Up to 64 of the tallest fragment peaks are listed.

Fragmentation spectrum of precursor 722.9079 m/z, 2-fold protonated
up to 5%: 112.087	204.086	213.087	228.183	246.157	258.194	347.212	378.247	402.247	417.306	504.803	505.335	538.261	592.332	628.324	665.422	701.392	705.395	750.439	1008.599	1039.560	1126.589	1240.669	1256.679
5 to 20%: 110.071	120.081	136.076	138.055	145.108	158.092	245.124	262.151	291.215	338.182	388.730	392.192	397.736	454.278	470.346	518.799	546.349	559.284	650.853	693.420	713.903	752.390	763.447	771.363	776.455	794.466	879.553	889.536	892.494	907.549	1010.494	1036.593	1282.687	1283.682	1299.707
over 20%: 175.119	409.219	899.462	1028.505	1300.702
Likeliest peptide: [iTRAQ4plex]-K[iTRAQ4plex]EFTLEFSR (0.99)
Mods: an iTRAQ 4-plex tag on the N-terminus and an iTRAQ 4-plex tag on K1
Chemical formula: C61[13C]6H105N15[15N]2O18
Calculated monoisotopic mass: 1443.7965 Da
Explained intensity: 56%
Backbone bonds with an ion: 8 of 8
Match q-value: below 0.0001
Fragment matches: y1 (175.119), y2 (262.151), y3 (409.219), y4 (538.261), y6 (752.390), y7 (899.462), y8 (1028.505), b1 (417.306), b2 (546.349), b3 (693.420), b4 (794.466), b4²⁺ (397.736), b5 (907.549), b5²⁺ (454.278), b6 (1036.593), b6²⁺ (518.799), b7²⁺ (592.332), y1-NH3 (158.092), y2-NH3 (245.124), y3-NH3 (392.192), y8-H2O (1010.494), b4-H2O (776.455), b4-H2O²⁺ (388.730), b5-H2O (889.536), a3 (665.422), a5 (879.553), a6 (1008.599), precursor-H2O²⁺ (713.903), immonium R-NH3 (112.087), immonium F (120.081), whole tag (145.108)

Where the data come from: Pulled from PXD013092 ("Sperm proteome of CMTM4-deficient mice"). In terms of species, the sample is from Mus musculus. Digestion enzyme: trypsin. Instrument = Q Exactive.